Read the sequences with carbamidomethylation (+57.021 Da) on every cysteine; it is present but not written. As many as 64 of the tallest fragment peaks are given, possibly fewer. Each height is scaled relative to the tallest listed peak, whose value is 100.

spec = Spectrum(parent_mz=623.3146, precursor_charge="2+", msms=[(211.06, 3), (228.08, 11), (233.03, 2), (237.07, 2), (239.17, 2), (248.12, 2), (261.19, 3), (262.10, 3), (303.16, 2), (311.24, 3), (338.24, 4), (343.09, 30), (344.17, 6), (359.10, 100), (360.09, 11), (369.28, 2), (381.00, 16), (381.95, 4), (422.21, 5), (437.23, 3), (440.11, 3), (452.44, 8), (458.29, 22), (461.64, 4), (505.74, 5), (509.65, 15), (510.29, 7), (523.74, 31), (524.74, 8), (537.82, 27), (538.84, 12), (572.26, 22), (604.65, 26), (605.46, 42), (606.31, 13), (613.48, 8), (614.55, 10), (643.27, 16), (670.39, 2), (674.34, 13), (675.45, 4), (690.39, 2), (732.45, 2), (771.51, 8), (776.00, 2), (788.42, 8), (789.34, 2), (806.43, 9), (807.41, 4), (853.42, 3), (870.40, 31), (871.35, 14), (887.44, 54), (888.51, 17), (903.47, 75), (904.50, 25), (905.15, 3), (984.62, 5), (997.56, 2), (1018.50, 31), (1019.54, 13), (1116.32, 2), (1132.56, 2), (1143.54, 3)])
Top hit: INDPYANVPSR (0.99)
Bond coverage: 9 of 10
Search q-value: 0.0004
Measured neutral mass: 1244.615 Da
Peak labels:
359.10,y3
903.47,y8
887.44,b8
870.40,b8-NH3
1018.50,y9
343.09,b3
904.50,y8 isotope
572.26,y5
458.29,y4
888.51,b8 isotope
643.27,y6
509.65,y9++
871.35,b8-NH3 isotope
1019.54,y9 isotope
674.34,b6
228.08,b2
360.09,y3 isotope
614.55,p-H2O++
806.43,y7
788.42,b7 or y7-H2O
452.44,y8++
422.21,b4-H2O
675.45,b6 isotope
807.41,y7 isotope
440.11,b4
262.10,y2
211.06,b2-NH3
1132.56,y10

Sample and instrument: Source species: Populus tremula x Populus alba. Recorded for this sample: strain: INRA 717-1B4; material: leaf; extract: chitin bead affinity pull-down, SDS-PAGE gel slice in-gel tryptic digest. For digestion, trypsin was used. Acquired on LTQ Orbitrap Velos. Fragments were measured at unit resolution, so match them within 0.5 m/z.